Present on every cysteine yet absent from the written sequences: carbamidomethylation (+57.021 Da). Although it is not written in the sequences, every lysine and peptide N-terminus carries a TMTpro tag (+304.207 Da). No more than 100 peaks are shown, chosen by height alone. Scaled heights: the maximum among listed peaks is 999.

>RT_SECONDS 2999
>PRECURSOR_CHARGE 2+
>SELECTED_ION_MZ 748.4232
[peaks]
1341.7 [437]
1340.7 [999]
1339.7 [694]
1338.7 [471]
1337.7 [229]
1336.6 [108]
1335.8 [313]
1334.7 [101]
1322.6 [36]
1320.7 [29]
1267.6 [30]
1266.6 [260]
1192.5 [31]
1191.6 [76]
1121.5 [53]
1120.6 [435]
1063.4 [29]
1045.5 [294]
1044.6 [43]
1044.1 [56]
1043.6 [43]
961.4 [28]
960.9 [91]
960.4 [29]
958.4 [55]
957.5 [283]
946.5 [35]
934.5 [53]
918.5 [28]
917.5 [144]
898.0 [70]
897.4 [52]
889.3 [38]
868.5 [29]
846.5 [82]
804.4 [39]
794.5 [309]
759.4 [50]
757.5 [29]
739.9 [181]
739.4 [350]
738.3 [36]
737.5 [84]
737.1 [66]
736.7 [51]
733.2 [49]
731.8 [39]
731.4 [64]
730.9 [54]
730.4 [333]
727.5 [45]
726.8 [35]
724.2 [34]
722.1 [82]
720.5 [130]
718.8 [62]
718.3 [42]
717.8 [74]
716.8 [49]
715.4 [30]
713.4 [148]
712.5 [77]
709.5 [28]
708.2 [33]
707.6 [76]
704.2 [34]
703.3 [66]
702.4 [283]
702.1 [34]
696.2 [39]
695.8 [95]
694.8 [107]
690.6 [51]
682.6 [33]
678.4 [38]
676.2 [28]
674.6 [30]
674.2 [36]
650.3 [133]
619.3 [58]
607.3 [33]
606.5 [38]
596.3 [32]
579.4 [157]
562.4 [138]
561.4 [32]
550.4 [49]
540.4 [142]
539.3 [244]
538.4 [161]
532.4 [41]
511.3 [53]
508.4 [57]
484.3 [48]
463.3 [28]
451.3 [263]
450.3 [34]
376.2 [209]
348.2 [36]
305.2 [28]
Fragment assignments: y1 +K 451.3; y2 +Q 579.4; y3 +A 650.3; y4 +S 737.5; y5 +G 794.5; y6 +Y 957.5; y7 +Y 1120.6; b1 +A 376.2; b2 +Y 539.3; b3 +Y 702.4; b4 +G 759.4; b5 +S 846.5; b6 +A 917.5; b7 +Q 1045.5; y2-17 562.4; y4-17 720.5; a1 348.2; a2 511.3; p-18^2 739.4; b3 iso1 703.3; b6 iso1 918.5; y6 iso1 958.4; y7 iso1 1121.5
Top candidate: AYYGSAQK 0.99
Formula: C56[13C]14H108N12[15N]4O19
Calculated monoisotopic mass: 1494.8328 Da
Error: -0.6 ppm
Explained intensity: 34%
Cleavages seen: 7 of 7
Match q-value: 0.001
Protein's organism: Streptomyces formicae
Order taken from the database: none

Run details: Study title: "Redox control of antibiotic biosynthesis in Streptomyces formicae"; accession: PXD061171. Sample origin: Streptomyces formicae. Conditions of this sample: material: whole-cell biomass; medium: SFM agar; time: 5 days growth. Proteins were digested with trypsin. Mass spectrometer: Orbitrap Eclipse. Fragmentation method: CID. Fragment masses are of low resolution, good to about 0.5 m/z.